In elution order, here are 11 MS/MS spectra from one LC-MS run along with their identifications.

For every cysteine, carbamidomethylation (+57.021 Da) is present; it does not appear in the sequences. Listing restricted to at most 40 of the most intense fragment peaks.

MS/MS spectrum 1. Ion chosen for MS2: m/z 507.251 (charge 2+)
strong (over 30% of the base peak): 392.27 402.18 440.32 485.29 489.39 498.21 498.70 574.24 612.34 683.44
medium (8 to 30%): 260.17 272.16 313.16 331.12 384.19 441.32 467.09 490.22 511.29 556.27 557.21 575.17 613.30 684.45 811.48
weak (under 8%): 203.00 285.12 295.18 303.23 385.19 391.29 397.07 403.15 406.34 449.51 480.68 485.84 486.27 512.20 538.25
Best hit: SDGAATAPAPR
Reliability: 99%
Marked peaks: {"b2": 203.00, "b3": 260.17, "y2": 272.16, "a4": 303.23, "b4-18": 313.16, "b4": 331.12, "b5-18": 384.19, "b5": 402.18, "b5 iso1": 403.15, "y9^2+": 406.34, "y4": 440.32, "y4 iso1": 441.32, "b6-18": 485.29, "prec-18^2+": 498.21, "y5": 511.29, "b7-18": 556.27, "b7-18 iso1": 557.21, "b7": 574.24, "b7 iso1": 575.17, "y6": 612.34, "y6 iso1": 613.30, "y7": 683.44, "y7 iso1": 684.45, "y9": 811.48}

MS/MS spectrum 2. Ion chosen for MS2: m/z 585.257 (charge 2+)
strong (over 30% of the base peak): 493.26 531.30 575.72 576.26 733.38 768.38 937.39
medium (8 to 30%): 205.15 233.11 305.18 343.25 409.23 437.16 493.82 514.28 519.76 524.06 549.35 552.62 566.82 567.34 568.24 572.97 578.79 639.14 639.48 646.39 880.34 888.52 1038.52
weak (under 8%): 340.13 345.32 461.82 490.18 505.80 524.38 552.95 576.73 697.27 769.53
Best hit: MTGFSDPETGK
Reliability: 99%
Marked peaks: {"a2": 205.15, "b2": 233.11, "y3": 305.18, "a4": 409.23, "b4": 437.16, "y5-17": 514.28, "y10^2+": 519.76, "b5": 524.06, "y5": 531.30, "prec-18^2+": 576.26, "b6": 639.48, "y6": 646.39, "y7": 733.38, "y8": 880.34, "y9": 937.39, "y10": 1038.52}

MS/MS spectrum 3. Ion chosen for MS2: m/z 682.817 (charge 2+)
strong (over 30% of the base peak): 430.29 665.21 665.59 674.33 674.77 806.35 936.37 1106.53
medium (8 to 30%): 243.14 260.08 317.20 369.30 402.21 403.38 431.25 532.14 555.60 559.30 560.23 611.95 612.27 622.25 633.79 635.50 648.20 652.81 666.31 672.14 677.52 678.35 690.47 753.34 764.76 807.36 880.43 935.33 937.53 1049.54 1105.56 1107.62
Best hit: VCGLEESAEATAK
Reliability: 90%
Marked peaks: {"b2": 260.08, "b3": 317.20, "a4": 402.21, "b4": 430.29, "b4 iso1": 431.25, "b5": 559.30, "prec-17^2+": 674.77, "y7": 677.52, "y8": 806.35, "y8 iso1": 807.36, "y9": 935.33, "y11": 1105.56}

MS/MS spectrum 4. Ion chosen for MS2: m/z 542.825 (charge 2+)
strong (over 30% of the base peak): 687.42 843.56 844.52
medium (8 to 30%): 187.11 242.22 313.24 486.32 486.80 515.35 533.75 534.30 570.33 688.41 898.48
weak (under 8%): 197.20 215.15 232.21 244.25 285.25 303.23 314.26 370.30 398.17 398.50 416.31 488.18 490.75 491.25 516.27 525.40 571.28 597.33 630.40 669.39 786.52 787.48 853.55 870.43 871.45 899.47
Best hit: IKGVGDVIAGR
Reliability: 99%
Marked peaks: {"y2-17": 215.15, "y2": 232.21, "b2": 242.22, "y3-18": 285.25, "y3": 303.23, "a4": 370.30, "y4": 416.31, "y10^2+": 486.32, "y5": 515.35, "y5 iso1": 516.27, "prec-18^2+": 533.75, "b6": 570.33, "b6 iso1": 571.28, "y6": 630.40, "y7": 687.42, "y7 iso1": 688.41, "y8": 786.52, "y8 iso1": 787.48, "y9": 843.56, "y9 iso1": 844.52, "b9": 853.55}

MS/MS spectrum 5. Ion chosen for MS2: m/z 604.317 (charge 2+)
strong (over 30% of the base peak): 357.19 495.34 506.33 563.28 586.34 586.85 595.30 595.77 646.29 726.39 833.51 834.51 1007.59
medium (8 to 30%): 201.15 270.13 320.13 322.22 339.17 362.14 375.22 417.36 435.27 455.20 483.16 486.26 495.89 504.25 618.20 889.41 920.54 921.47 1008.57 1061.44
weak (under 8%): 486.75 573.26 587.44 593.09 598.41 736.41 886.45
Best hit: LSSSPTEAIFR
Reliability: 99%
Marked peaks: {"b2": 201.15, "b3-18": 270.13, "y2": 322.22, "b4-18": 357.19, "b4": 375.22, "y7^2+ or y3-18": 417.36, "y3": 435.27, "y9^2+": 504.25, "y4": 506.33, "b6": 573.26, "prec-18^2+": 595.30, "y6": 736.41, "y7": 833.51, "y7 iso1": 834.51, "b9": 886.45, "y8": 920.54, "y8 iso1": 921.47, "y9": 1007.59, "y9 iso1": 1008.57}

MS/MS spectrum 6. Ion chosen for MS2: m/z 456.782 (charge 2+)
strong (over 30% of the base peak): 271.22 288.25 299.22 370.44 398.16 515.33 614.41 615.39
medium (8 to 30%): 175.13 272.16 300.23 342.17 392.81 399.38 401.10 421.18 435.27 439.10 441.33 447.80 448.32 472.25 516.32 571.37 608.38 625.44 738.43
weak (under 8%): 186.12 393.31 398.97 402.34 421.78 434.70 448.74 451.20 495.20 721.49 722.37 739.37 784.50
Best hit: AGGLVNLIR
Reliability: 99%
Marked peaks: {"y1": 175.13, "b3": 186.12, "y2-17 or a4": 271.22, "y2": 288.25, "b4": 299.22, "y7^2+": 392.81, "b5": 398.16, "b5 iso1": 398.97, "y8^2+": 421.18, "prec-18^2+": 447.80, "b6-17": 495.20, "y4": 515.33, "y4 iso1": 516.32, "b7-17": 608.38, "y5": 614.41, "y5 iso1": 615.39, "b7": 625.44, "b8-17": 721.49, "b8": 738.43, "b8 iso1": 739.37, "y7": 784.50}

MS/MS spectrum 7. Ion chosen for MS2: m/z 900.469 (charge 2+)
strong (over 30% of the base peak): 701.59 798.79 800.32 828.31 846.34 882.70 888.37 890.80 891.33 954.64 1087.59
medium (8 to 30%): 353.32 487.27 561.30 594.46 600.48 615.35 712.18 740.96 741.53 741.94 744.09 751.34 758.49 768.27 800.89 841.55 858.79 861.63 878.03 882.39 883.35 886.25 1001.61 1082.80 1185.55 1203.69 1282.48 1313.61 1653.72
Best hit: AESVDSEQPVGTILQVK
Reliability: 99%
Marked peaks: {"y4": 487.27, "a6": 561.30, "y5": 600.48, "y6": 701.59, "y7-17": 741.53, "y7": 758.49, "y15^2+": 800.32, "b8-18": 828.31, "b8": 846.34, "prec-18^2+": 891.33, "y9": 954.64, "y10": 1082.80, "b13": 1313.61, "b16": 1653.72}

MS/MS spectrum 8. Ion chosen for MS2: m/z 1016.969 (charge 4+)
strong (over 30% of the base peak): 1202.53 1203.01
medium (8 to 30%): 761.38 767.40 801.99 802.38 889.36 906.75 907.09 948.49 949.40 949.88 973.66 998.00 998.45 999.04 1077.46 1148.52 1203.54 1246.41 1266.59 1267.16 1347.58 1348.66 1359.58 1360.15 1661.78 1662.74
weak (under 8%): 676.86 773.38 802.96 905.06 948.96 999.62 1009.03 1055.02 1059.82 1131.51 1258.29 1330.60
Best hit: SEITSNEQSTAAQWQPQALVSANGGTPTHDSGPQGGWNR
Reliability: 90%
Marked peaks: {"b7": 761.38, "b14^2+": 767.40, "y24^3+": 802.38, "b8": 889.36, "y18^2+": 905.06, "y26^3+": 907.09, "y19^2+": 948.49, "y20^2+": 998.00, "y31^3+": 1059.82, "b10": 1077.46, "b11-17": 1131.51, "b11": 1148.52, "y24^2+": 1203.01, "y25^2+": 1266.59, "b13-17": 1330.60, "b13": 1347.58, "b13 iso1": 1348.66, "y26^2+": 1359.58, "b15": 1661.78, "b15 iso1": 1662.74}

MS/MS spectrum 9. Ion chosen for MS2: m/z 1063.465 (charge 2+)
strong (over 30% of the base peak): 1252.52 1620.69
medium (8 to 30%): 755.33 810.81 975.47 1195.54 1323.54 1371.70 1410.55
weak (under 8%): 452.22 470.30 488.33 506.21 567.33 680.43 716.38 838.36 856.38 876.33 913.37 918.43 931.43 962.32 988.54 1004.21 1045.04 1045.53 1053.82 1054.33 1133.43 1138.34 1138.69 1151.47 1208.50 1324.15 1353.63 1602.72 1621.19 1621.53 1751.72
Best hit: TTTAMPLSAGGYGYGMDNYR
Reliability: 99%
Marked peaks: {"y3": 452.22, "b5-18": 488.33, "b5": 506.21, "y4": 567.33, "y5-18": 680.43, "b7": 716.38, "y6": 755.33, "y15^2+": 810.81, "b9-18": 856.38, "y16^2+": 876.33, "b10-18": 913.37, "y7": 918.43, "b10": 931.43, "y8": 975.47, "b11": 988.54, "b12-18": 1133.43, "y9": 1138.34, "b12": 1151.47, "y10": 1195.54, "b13": 1208.50, "y11": 1252.52, "y12": 1323.54, "b14-18": 1353.63, "b14": 1371.70, "y13": 1410.55, "y15-18": 1602.72, "y15": 1620.69, "y16": 1751.72}

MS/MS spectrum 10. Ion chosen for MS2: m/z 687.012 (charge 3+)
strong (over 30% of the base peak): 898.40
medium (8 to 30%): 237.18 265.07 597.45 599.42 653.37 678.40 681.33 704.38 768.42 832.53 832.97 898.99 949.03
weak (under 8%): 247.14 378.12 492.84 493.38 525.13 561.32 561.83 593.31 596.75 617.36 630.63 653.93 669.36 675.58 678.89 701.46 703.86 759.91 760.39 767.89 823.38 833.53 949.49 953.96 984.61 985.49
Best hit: YTMEQTLAHPWLAEAVAK
Reliability: 90%
Marked peaks: {"a2": 237.18, "b2-18": 247.14, "b2": 265.07, "b3-18": 378.12, "y9^2+": 492.84, "b4": 525.13, "y10^2+": 561.32, "y11^2+": 596.75, "y16^3+": 599.42, "b5 or y12^2+": 653.37, "prec-18^3+": 681.33, "y7": 701.46, "y13^2+": 704.38, "y14^2+": 768.42, "y15^2+": 832.53, "y16^2+": 898.40, "y9": 984.61}

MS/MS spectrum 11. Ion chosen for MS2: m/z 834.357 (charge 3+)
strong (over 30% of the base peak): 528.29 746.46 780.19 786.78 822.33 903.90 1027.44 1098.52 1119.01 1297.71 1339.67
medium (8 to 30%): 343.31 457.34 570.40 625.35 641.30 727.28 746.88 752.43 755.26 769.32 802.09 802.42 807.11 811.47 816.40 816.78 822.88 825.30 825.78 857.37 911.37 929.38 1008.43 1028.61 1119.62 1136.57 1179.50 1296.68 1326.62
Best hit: YTGPEM(ox)YAPSMEEMNELIHDK
Reliability: 90%
Marked peaks: {"y5": 625.35, "y19^3+": 746.46, "y20^3+": 780.19, "y13^2+": 786.78, "y14^2+": 822.33, "y15^2+": 903.90, "b8-18": 911.37, "b8": 929.38, "b9-18": 1008.43, "y19^2+": 1119.01}

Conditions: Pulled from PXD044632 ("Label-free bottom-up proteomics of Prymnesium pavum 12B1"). The sample was prepared from Prymnesium parvum. Sample conditions: strain: 12B1; material: lyophilized cell pellet; extract: tryptic peptides (urea/SDS lysate). Cleavage enzyme: trypsin. Spectra were acquired by CID fragmentation; the instrument was Orbitrap Fusion. Fragments were measured at unit resolution, so match them within 0.5 m/z.